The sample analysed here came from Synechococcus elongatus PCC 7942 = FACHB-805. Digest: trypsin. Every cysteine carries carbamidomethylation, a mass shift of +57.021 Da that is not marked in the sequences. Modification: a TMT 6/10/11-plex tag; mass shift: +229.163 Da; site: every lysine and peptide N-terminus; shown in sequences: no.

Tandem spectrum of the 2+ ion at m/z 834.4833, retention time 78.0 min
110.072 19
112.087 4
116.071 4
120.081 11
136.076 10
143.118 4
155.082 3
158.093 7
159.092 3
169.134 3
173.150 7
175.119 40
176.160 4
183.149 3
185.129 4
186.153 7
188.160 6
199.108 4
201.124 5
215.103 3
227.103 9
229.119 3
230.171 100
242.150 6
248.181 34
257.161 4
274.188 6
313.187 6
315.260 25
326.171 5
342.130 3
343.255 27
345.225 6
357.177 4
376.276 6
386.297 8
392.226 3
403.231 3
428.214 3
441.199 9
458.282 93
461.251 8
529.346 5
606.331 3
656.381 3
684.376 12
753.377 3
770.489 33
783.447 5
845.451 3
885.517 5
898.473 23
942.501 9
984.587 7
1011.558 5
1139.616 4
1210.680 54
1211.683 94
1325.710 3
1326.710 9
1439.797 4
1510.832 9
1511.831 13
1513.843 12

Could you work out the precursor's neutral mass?
Subtract 1.00728 from the m/z and multiply the result by 2: 1666.952 Da.

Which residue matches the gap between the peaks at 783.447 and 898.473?
The separation is 115.026, consistent with aspartate (D) at residue mass 115.027.

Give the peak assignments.
m/z 112.087: imm(R-NH3)
m/z 158.093: y1-NH3
m/z 175.119: y1
m/z 185.129: int AI
m/z 199.108: int PE-CO
m/z 201.124: int EV-CO
m/z 215.103: int VD
m/z 227.103: int PE
m/z 229.119: int EV
m/z 230.171: cleaved tag
m/z 242.150: int LQ
m/z 257.161: y2-NH3
m/z 274.188: y2
m/z 313.187: int LQA
m/z 315.260: a1
m/z 326.171: int PEV
m/z 342.130: int DPE
m/z 343.255: b1
m/z 345.225: y3
m/z 357.177: int DLQ
m/z 428.214: int DLQA
m/z 441.199: int DPEV
m/z 458.282: b2
m/z 529.346: y5
m/z 656.381: a4
m/z 684.376: b4
m/z 770.489: y7
m/z 783.447: b5
m/z 885.517: y8
m/z 898.473: b6
m/z 984.587: y9
m/z 1011.558: b7
m/z 1139.616: b8
m/z 1210.680: y11
m/z 1325.710: y12

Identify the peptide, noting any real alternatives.
LDPEVDLQAIAVR (confident, 99%)